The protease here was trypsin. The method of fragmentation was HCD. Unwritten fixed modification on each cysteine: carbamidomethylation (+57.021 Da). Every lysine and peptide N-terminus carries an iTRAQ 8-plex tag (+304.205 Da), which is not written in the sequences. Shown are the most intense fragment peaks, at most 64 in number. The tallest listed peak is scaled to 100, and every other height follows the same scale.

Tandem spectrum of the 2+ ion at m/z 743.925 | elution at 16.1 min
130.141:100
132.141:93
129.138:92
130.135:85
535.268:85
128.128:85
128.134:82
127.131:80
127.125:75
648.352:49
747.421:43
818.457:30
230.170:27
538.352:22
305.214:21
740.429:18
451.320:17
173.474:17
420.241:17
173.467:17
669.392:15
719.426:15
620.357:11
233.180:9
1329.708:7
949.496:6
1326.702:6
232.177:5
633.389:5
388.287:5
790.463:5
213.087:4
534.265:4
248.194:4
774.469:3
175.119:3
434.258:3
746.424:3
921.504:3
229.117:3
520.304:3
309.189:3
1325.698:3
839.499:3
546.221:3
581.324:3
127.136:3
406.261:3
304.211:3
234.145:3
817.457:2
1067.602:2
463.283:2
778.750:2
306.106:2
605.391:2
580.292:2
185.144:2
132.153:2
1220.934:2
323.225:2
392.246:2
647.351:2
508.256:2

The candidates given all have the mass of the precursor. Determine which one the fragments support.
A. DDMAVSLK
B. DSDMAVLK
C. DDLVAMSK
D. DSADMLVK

Choose C, DDLVAMSK.

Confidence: 0.99
Peaks accounted for:
b2	535.27
b3	648.35
b4	747.42
b5	818.46
y2	538.35
intact tag	305.21
y4	740.43
y1	451.32
b1	420.24
y3	669.39
a4	719.43
a3	620.36
b6	949.50
a5	790.46
a6	921.50
y5	839.50
y7	1067.60
a1	392.25